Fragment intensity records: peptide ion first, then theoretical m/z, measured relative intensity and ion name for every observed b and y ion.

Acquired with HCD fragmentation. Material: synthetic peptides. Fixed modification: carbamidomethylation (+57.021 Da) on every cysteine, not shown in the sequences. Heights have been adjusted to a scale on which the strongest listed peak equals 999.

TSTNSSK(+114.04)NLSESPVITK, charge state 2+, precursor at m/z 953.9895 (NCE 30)
1) 860.472/999 (y(8))
2) 248.160/789 (y(2))
3) 557.366/649 (y(5))
4) 1087.599/639 (y(10))
5) 361.245/490 (y(3))
6) 644.398/490 (y(6))
7) 973.556/360 (y(9))
8) 773.440/290 (y(7))
9) 1416.769/200 (y(12))
10) 147.113/190 (y(1))
11) 1047.506/190 (b(9))
12) 820.380/180 (b(7))
13) 1329.737/180 (y(11))
14) 859.950/150 (y(15)++)
15) 189.087/130 (b(2))
16) 491.210/130 (b(5))
17) 1503.801/110 (y(13))
18) 404.178/90 (b(4))
19) 934.422/90 (b(8))
20) 1263.581/80 (b(11))
21) 752.404/70 (y(13)++)
22) 809.426/70 (y(14)++)
23) 665.372/40 (y(11)++)
24) 632.294/30 (b(11)++)

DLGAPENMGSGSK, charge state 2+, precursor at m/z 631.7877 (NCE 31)
1) 906.399/999 (y(9))
2) 286.140/709 (b(3))
3) 453.703/480 (y(9)++)
4) 229.118/280 (b(2))
5) 1034.457/230 (y(11))
6) 357.177/120 (b(4))
7) 680.303/110 (y(7))
8) 435.220/70 (y(5))
9) 809.346/60 (y(8))
10) 566.260/50 (y(6))
11) 977.436/40 (y(10))
12) 147.113/30 (y(1))
13) 378.198/30 (y(4))
14) 489.221/30 (y(10)++)
15) 291.166/10 (y(3))

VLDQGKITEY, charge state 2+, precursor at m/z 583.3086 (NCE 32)
1) 953.457/999 (y(8))
2) 213.160/929 (b(2))
3) 182.081/909 (y(1))
4) 710.372/619 (y(6))
5) 328.187/290 (b(3))
6) 838.430/280 (y(7))
7) 1066.542/190 (y(9))
8) 412.171/180 (y(3))
9) 525.255/150 (y(4))
10) 653.350/140 (y(5))
11) 855.493/140 (b(8))
12) 641.362/120 (b(6))
13) 754.446/120 (b(7))
14) 984.536/110 (b(9))
15) 311.124/90 (y(2))
16) 456.245/70 (b(4))
17) 513.267/60 (b(5))
18) 419.719/50 (y(7)++)
19) 428.250/40 (b(8)++)
20) 477.232/20 (y(8)++)
21) 533.774/20 (y(9)++)

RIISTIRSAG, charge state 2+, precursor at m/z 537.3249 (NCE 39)
1) 571.356/999 (b(5))
2) 804.457/899 (y(8))
3) 420.774/819 (b(7)++)
4) 691.373/549 (y(7))
5) 917.541/539 (y(9))
6) 684.440/450 (b(6))
7) 147.076/300 (y(2))
8) 383.277/250 (b(3))
9) 464.290/220 (b(8)++)
10) 470.309/170 (b(4))
11) 234.108/160 (y(3))
12) 270.192/150 (b(2))
13) 604.341/150 (y(6))
14) 503.294/140 (y(5))
15) 390.210/120 (y(4))
16) 499.809/110 (b(9)++)
17) 342.724/10 (b(6)++)

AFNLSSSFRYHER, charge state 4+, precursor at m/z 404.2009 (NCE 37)
1) 175.119/999 (y(1))
2) 584.778/639 (y(9)++)
3) 541.262/440 (y(8)++)
4) 604.284/290 (y(4))
5) 497.746/280 (y(7)++)
6) 441.220/180 (y(3))
7) 219.113/170 (b(2))
8) 454.230/150 (y(6)++)
9) 304.162/130 (y(2))
10) 641.320/130 (y(10)++)
11) 698.342/60 (y(11)++)
12) 333.156/50 (b(3))
13) 332.167/40 (y(7)+++)
14) 380.696/30 (y(5)++)

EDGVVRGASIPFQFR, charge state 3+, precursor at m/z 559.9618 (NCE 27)
1) 694.367/999 (y(5))
2) 347.687/849 (y(5)++)
3) 717.404/260 (y(13)++)
4) 597.314/170 (y(4))
5) 871.427/150 (b(9))
6) 639.359/140 (y(11)++)
7) 984.511/130 (b(10))
8) 450.246/100 (y(3))
9) 774.918/70 (y(14)++)
10) 245.077/30 (b(2))
11) 175.119/20 (y(1))
12) 322.187/20 (y(2))
13) 404.229/20 (y(6)++)
14) 436.217/20 (b(9)++)
15) 589.825/20 (y(10)++)
16) 688.893/20 (y(12)++)
17) 894.483/20 (y(7))
18) 302.098/10 (b(3))
19) 784.395/10 (b(8))